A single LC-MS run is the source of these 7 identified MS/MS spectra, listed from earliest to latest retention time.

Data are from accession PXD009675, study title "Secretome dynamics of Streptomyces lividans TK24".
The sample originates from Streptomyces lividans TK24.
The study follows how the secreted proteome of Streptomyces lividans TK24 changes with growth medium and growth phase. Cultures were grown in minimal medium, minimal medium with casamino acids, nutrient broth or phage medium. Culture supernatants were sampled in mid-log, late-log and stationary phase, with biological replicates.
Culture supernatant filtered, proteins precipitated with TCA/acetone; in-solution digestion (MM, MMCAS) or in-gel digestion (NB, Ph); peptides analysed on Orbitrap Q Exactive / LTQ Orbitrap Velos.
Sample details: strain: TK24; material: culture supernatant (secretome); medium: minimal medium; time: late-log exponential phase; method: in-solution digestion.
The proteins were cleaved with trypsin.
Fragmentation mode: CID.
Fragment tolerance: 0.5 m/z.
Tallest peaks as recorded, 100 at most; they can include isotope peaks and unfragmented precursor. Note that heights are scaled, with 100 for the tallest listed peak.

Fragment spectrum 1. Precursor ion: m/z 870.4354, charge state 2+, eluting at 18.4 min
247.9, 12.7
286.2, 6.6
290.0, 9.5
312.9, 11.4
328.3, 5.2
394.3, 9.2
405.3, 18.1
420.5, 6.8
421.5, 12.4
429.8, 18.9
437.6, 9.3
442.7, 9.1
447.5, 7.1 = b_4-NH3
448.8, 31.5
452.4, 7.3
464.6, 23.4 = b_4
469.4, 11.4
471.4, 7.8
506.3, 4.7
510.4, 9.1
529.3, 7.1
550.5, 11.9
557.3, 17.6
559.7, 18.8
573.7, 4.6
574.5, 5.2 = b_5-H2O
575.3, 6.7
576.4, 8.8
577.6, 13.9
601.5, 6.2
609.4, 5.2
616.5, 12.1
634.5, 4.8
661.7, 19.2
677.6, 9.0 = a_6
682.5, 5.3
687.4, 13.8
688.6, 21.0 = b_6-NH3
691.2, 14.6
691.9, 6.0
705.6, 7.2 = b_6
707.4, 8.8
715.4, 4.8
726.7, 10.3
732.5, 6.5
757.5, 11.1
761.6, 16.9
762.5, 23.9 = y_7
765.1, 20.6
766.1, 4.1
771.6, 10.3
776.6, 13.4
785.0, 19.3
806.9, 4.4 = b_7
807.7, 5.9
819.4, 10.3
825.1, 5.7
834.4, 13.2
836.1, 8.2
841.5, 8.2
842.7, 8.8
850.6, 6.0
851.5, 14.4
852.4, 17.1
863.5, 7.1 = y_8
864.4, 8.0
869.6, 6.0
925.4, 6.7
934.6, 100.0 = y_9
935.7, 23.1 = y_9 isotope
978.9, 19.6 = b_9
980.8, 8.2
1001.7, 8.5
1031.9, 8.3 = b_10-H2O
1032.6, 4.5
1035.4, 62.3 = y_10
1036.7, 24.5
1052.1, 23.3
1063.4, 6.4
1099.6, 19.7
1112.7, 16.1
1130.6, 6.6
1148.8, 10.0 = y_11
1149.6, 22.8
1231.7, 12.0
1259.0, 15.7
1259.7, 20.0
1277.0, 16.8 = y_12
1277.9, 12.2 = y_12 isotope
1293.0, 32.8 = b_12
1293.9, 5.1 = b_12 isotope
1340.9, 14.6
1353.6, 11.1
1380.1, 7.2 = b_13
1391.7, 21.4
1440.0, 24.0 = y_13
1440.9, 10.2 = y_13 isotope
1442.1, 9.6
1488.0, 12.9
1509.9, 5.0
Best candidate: ATKYQITATAQDSEGR (99%)
Molecular formula: C72H118N22O28 | Intensity explained: 33% | Measured neutral mass: 1738.856 Da

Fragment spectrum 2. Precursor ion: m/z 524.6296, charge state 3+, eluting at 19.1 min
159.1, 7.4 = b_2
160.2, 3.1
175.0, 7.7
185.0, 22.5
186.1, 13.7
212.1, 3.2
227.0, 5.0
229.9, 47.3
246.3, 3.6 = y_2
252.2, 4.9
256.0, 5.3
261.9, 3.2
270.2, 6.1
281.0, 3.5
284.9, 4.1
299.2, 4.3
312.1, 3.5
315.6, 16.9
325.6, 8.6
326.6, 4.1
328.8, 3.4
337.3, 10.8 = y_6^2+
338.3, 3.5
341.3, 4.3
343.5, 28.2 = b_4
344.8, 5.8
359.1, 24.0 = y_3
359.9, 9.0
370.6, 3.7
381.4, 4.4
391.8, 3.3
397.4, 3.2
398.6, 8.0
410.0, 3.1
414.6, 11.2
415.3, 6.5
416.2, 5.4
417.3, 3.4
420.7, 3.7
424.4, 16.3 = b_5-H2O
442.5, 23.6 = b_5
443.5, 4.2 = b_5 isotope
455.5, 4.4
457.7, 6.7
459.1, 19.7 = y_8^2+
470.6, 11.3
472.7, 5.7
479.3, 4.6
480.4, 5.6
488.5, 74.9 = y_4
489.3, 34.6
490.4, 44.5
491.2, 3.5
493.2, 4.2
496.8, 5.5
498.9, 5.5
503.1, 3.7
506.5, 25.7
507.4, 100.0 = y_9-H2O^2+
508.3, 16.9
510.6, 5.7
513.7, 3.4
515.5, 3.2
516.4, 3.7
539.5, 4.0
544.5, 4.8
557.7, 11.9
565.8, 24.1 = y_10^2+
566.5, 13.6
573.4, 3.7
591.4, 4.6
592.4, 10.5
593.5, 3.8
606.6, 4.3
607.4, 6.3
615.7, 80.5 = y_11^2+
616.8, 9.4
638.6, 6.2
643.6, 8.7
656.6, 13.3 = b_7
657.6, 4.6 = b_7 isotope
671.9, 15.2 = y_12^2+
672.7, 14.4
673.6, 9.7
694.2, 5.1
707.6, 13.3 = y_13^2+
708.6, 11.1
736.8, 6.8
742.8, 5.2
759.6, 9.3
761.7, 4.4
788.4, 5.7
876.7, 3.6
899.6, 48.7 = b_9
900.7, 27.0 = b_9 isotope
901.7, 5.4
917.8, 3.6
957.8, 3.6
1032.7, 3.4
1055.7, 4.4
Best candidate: TGALVVDKDGKEIAR (99%)
Molecular formula: C67H118N20O23 | Intensity explained: 46% | Measured neutral mass: 1570.867 Da

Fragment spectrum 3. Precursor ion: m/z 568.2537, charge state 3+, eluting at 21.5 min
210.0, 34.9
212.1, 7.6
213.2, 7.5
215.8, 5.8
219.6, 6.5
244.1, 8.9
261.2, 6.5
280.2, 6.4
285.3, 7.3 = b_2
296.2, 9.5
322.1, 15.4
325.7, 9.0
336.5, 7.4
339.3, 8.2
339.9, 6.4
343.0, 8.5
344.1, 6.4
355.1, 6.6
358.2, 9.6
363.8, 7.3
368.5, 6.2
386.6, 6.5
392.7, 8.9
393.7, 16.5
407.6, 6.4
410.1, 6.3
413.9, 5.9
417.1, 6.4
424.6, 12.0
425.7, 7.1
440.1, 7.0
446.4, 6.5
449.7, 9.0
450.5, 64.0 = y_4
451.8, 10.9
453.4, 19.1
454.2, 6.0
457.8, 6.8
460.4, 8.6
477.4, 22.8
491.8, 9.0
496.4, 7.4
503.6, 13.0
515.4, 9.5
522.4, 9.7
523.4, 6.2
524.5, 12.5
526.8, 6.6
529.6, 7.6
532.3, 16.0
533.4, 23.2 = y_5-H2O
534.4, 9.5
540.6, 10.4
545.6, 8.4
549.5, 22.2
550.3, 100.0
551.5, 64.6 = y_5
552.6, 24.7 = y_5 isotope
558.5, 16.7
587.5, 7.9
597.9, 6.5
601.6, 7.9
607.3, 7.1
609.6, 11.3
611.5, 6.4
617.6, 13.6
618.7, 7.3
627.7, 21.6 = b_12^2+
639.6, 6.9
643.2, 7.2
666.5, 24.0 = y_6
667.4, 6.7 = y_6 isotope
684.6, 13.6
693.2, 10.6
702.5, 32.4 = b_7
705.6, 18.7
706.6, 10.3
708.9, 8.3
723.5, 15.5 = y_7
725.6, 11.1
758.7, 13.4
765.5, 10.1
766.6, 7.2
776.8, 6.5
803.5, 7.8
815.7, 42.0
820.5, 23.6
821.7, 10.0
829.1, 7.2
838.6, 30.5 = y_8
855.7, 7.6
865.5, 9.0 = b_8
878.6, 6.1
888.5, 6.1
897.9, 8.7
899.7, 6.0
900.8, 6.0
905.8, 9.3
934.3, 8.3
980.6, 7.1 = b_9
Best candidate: FHSATGTYDGDTGAFR (99%)
Molecular formula: C74H103N21O26 | Intensity explained: 26% | Measured neutral mass: 1701.739 Da

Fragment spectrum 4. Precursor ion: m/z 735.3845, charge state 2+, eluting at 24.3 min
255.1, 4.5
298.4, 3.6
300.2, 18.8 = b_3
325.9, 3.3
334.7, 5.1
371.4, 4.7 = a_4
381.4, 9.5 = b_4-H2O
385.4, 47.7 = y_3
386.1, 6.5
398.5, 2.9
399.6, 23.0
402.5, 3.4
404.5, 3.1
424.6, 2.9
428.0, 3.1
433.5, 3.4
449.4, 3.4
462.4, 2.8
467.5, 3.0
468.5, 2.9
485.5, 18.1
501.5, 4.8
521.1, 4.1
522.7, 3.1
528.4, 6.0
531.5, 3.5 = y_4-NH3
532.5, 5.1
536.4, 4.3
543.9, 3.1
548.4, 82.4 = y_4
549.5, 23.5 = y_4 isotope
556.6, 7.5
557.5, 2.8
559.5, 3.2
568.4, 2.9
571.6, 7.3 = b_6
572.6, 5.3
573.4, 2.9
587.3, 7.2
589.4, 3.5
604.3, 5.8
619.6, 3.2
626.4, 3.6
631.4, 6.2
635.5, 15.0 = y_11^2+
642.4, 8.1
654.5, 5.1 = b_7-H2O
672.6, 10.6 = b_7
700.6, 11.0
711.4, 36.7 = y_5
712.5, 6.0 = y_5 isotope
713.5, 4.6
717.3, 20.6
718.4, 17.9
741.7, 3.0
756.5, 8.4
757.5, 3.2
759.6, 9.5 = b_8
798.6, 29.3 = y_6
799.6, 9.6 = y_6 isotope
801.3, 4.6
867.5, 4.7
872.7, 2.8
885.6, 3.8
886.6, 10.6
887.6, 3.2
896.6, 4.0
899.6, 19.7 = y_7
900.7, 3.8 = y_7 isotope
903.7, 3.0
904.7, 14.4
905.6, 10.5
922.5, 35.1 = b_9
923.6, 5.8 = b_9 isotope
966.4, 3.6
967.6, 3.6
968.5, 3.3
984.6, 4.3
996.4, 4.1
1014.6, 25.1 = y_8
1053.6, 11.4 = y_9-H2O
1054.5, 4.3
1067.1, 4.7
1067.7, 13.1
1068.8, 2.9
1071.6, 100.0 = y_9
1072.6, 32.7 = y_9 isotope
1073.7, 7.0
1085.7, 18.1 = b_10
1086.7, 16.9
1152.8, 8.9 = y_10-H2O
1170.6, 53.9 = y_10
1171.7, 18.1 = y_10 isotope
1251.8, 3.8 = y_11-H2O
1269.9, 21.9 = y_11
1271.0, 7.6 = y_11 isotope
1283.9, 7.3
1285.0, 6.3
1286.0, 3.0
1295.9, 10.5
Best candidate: TVVVGDTSYYPIR (99%)
Molecular formula: C67H104N16O21 | Intensity explained: 62% | Measured neutral mass: 1468.754 Da

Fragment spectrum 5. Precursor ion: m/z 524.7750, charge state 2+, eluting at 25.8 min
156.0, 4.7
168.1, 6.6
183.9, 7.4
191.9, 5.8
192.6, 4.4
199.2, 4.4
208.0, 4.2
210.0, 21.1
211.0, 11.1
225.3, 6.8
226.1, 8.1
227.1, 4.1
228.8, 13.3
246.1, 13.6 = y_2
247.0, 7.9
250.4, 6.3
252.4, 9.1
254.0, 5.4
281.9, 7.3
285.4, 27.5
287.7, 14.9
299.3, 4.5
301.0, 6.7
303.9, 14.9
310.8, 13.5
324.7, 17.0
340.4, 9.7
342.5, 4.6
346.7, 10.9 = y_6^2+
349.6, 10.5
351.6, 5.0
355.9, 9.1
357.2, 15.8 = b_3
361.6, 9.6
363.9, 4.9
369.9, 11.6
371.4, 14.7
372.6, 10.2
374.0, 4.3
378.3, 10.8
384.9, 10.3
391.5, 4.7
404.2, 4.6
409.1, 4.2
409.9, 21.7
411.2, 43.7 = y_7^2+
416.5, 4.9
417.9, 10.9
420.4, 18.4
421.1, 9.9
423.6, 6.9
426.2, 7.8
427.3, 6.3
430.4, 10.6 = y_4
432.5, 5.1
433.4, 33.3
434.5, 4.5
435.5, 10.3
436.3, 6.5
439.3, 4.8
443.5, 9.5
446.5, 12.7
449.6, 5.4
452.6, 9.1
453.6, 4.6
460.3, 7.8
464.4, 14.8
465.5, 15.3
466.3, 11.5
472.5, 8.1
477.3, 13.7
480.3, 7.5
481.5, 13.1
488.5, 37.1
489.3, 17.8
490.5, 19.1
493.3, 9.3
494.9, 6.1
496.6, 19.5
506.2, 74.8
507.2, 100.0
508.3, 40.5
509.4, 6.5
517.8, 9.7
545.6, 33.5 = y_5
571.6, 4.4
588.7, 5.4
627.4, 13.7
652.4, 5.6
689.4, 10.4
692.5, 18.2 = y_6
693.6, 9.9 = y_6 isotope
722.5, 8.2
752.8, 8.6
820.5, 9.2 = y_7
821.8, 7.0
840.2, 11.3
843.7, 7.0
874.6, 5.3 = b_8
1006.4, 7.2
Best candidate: DIQFDALAR (90%)
Molecular formula: C46H73N13O15 | Intensity explained: 14% | Measured neutral mass: 1047.535 Da

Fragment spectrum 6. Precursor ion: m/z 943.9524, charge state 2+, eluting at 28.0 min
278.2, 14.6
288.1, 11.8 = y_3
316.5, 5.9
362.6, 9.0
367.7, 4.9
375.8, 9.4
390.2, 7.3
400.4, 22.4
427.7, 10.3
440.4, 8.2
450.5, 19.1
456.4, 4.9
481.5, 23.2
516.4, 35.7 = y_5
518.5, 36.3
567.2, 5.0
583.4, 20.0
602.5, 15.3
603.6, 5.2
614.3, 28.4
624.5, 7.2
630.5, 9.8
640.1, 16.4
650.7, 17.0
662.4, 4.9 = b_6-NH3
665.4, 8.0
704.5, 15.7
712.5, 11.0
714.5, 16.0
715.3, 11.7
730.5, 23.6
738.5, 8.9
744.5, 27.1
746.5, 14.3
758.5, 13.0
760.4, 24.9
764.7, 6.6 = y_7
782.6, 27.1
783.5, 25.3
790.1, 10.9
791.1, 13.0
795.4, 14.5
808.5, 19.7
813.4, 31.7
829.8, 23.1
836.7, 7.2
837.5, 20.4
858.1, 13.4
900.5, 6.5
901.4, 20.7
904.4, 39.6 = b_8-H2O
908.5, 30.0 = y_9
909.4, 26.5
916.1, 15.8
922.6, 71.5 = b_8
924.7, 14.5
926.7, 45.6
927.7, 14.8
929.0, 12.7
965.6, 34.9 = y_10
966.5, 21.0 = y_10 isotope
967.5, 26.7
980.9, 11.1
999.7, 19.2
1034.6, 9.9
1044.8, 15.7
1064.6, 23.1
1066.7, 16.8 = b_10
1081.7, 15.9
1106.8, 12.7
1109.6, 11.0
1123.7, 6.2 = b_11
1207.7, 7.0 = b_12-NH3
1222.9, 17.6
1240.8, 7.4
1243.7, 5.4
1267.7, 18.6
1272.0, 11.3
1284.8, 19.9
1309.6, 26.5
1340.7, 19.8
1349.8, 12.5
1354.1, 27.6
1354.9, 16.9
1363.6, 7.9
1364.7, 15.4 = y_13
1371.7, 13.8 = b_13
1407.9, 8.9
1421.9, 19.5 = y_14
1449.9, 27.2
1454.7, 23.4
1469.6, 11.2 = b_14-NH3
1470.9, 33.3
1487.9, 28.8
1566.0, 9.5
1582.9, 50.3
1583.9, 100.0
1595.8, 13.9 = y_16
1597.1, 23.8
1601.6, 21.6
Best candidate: QYSSGRQDGSGTFDLIGV (99%)
Molecular formula: C80H123N23O30 | Intensity explained: 19% | Measured neutral mass: 1885.890 Da

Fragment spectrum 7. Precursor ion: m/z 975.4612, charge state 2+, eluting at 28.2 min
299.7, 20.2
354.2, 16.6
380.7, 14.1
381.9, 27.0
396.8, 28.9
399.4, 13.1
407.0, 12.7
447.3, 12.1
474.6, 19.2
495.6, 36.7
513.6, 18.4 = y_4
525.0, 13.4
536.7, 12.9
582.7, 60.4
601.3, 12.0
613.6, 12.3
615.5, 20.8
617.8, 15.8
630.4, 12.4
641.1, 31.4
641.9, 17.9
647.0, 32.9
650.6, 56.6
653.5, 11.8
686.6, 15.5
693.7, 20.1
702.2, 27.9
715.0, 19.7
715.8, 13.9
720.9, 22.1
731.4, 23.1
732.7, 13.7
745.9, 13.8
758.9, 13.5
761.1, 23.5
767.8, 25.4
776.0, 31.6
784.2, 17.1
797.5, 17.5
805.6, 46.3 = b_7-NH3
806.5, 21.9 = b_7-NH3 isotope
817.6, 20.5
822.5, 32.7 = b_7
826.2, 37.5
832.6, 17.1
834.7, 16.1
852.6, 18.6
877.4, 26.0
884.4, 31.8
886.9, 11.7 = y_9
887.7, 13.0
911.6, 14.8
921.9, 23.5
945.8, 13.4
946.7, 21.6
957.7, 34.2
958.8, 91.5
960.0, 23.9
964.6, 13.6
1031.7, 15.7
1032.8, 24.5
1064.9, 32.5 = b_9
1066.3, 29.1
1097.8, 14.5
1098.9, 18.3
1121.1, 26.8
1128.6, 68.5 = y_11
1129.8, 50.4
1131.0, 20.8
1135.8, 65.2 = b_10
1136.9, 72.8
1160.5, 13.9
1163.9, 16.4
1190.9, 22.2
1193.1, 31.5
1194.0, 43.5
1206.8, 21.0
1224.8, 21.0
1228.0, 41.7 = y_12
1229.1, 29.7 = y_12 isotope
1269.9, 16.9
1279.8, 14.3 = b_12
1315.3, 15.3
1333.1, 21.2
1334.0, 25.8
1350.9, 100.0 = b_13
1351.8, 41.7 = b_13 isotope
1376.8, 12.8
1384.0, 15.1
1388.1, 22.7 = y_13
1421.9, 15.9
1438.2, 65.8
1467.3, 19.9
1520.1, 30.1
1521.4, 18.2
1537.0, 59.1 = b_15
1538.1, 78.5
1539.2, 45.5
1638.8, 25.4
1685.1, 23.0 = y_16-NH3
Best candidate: TFANEC(+57.02)VKNAGSASVFTF (99%)
Molecular formula: C86H128N22O28S | Intensity explained: 23% | Measured neutral mass: 1948.908 Da